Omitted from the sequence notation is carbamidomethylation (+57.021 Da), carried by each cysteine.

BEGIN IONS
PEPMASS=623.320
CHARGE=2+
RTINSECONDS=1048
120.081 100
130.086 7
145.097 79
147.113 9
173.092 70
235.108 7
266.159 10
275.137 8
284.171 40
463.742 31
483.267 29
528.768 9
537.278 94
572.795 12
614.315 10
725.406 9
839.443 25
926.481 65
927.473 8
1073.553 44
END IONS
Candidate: TAFSNK[+114.0429]AQHK (firm, 99%)
Calculated mass: 1244.6262 Da
Intensity explained: 98%
Bonds covered: 8 of 9
Protein: E3 ubiquitin-protein ligase RNF213 (Rnf213, E9Q555)
Taxon: Mus musculus
Measured neutral mass: 1244.625 Da
Order not fixed by the main ion series: A7-Q8
Fragment matches: 120.081 (immonium F), 130.086 (y1-NH3+), 145.097 (a2+), 147.113 (y1+), 173.092 (b2+), 235.108 (int FS), 266.159 (y2-H2O+), 284.171 (y2+), 463.742 (y7++), 483.267 (y4+), 528.768 (y8-NH3++), 537.278 (y8++), 572.795 (y9++), 614.315 (precursor-H2O++), 725.406 (y5+), 839.443 (y6+), 926.481 (y7+), 1073.553 (y8+)

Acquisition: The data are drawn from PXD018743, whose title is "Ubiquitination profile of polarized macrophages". Taxon: Mus musculus. Sample details: material: macrophages; treatment: lipopolysaccharide; extract: K-ε-GG ubiquitin remnant peptide enrichment. For digestion, trypsin was used. Instrument used: Q Exactive. Fragmentation used: HCD.